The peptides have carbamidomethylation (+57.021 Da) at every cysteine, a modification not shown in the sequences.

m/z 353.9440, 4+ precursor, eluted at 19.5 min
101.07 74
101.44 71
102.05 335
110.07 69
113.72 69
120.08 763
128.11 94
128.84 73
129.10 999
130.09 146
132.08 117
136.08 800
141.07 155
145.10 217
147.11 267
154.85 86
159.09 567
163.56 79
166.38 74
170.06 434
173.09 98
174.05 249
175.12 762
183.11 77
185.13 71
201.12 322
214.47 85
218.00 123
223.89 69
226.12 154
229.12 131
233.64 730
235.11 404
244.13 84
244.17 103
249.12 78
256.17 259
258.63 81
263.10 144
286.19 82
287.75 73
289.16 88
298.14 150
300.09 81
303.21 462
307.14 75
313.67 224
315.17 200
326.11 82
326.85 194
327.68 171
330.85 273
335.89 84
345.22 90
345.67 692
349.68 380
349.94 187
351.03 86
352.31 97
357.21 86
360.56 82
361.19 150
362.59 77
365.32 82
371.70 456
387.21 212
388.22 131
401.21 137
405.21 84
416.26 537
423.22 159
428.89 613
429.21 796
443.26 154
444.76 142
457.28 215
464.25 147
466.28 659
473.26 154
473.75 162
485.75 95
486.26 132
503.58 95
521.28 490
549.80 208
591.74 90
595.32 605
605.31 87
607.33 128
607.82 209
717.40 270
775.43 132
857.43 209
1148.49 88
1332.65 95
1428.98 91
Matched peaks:
175.12	y1 +R
303.21	y2 +K
466.28	y3 +Y
233.64	y3^2+
595.32	y4 +E
371.70	y5^2+ +F
857.43	y6 +D
429.21	y6^2+
485.75	y7^2+ +L
549.80	y8^2+ +K
405.21	y9^3+ +D
428.89	y10^3+ +A
315.17	b3 +KAD
443.26	b4 +K
286.19	y2-NH3
289.16	y4-H2O^2+
183.11	b2-NH3
298.14	b3-NH3
327.68	b6-NH3^2+
401.21	b7-NH3^2+
349.68	precursor-NH3^4+
201.12	internal LD-CO
229.12	internal LD
235.11	internal DF-CO
244.13	internal DK
263.10	internal DF
357.21	internal DKL
102.05	immonium E
120.08	immonium F
136.08	immonium Y
Rank 1: KADKLDFEYKR
Chance of being right: 0.99
Mods: none | Calculated monoisotopic mass: 1411.7460 Da | Precursor mass error: +0.7 ppm | Explained intensity: 47% | Cleavages seen: 10 of 10 | Source protein: Protein Hook homolog 3 (HOOK3, Q86VS8) | Species: Homo sapiens | Observed mass: 1411.747 Da | Order not fixed by the main ion series: none

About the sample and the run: Biological source: Homo sapiens. Digestion: trypsin. The peptide ions were fragmented by HCD.